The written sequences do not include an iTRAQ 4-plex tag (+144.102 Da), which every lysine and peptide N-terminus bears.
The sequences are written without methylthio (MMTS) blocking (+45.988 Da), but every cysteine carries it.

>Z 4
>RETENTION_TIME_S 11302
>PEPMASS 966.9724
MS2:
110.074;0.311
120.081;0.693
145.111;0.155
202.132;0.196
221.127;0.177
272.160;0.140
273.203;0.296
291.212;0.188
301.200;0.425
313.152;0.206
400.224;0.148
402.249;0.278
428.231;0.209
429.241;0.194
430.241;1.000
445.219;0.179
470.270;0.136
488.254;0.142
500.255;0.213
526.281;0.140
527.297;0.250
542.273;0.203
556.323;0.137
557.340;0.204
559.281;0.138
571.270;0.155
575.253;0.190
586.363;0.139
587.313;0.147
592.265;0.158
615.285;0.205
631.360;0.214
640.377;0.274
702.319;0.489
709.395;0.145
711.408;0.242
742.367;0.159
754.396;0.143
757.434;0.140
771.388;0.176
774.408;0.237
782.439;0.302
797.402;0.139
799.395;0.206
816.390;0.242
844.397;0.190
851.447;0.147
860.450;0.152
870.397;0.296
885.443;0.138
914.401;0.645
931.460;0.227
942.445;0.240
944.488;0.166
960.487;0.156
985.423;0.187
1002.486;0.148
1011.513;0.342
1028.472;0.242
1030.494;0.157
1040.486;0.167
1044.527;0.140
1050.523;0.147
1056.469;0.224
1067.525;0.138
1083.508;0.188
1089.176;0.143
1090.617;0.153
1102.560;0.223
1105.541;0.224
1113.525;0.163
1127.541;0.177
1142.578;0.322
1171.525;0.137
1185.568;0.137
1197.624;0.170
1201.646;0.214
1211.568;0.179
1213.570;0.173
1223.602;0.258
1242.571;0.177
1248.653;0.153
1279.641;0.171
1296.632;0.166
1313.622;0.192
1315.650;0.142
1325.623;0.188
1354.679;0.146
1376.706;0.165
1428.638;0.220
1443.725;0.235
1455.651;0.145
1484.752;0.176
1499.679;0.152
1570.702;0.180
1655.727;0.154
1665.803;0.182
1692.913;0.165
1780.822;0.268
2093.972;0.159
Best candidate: GVEPLAACHMTLVRPITDDPDMRDALDAAVSTFF
How sure: probable
Modified residues: only the fixed ones | Explained intensity: 28% | Bond coverage: 13 of 33 | From protein: CbbQ/NirQ/NorQ/GpvN family protein (p30, Q9X9L2) | Residues: 234-267 | Precursor neutral mass: 3863.860 Da
Fragment assignments: 110.074 imm H | 120.081 imm F | 202.132 b(1) | 273.203 a(2) | 301.200 b(2) | 313.152 y(2) | 402.249 a(3) | 430.241 b(3) | 527.297 b(4) | 640.377 b(5) | 711.408 b(6) | 742.367 y(7) | 782.439 b(7) | 931.460 b(8) | 985.423 y(18)-NH3 2+ | 1028.472 y(27) 3+ | 1089.176 b(29) 3+ | 1105.541 b(19) 2+ | 1113.525 y(30) 3+ | 1211.568 b(21) 2+

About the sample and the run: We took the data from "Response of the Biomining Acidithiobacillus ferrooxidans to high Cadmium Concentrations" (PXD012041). Sample source (organism): Acidithiobacillus ferrooxidans ATCC 53993. Conditions of this sample: strain: ATCC 53993; material: cells; itraq mix: control (114), adapted to 100 mM CdSO4 (115), 60 min shock in 75 mM CdSO4 (116). The digest was prepared with trypsin. Acquisition was done on TripleTOF 5600.